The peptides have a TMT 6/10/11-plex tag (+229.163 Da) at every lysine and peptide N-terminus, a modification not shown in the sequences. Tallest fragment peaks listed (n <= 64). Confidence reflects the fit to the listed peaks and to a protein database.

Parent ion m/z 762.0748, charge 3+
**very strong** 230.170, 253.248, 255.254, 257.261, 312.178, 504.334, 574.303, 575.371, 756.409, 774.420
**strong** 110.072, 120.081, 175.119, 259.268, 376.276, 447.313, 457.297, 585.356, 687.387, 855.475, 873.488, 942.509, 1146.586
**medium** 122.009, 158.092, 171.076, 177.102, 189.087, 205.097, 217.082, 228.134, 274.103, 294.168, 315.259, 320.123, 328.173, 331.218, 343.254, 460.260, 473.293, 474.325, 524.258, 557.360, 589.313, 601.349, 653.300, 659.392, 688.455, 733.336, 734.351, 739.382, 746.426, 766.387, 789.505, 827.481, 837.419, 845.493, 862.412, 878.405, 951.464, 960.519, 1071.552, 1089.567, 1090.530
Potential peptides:
  TENLSVSEGFDSTLAGAK (very high)
Modifications: only the fixed ones; Calculated mass: 2283.2000 Da; Mass error: +1.1 ppm; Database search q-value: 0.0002; Protein: Eukaryotic translation initiation factor 2 subunit beta (KIW84_054220, A0A9D4WTU4); Residues: 47-64; Protein's organism: Pisum sativum; Neutral mass: 2283.203 Da; Order not shown by the fragments: F10-S12
Labelled peaks:
120.081 imm(F)
171.076 internal ST-H2O
177.102 internal GF-CO
189.087 internal ST
205.097 internal GF
217.082 internal SE
228.134 internal NL
230.170 tag ion
274.103 internal SEG
320.123 internal GFD
331.218 b1
376.276 y1
447.313 y2
460.260 b2
504.334 y3
557.360 y4-H2O
574.303 b3
575.371 y4
659.392 a4
687.387 b4
688.455 y5
746.426 a5
774.420 b5
789.505 y6
845.493 a6
855.475 b6-H2O
873.488 b6
942.509 b7-H2O
960.519 b7
1071.552 b8-H2O
1089.567 b8
1146.586 b9

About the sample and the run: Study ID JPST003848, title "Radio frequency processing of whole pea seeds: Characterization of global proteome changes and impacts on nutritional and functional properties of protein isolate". Sampled organism(s): Lathyrus oleraceus subsp. oleraceus. Sample details: material: seed protein isolate. The enzyme used for digestion was trypsin. The measurements were made on Q Exactive.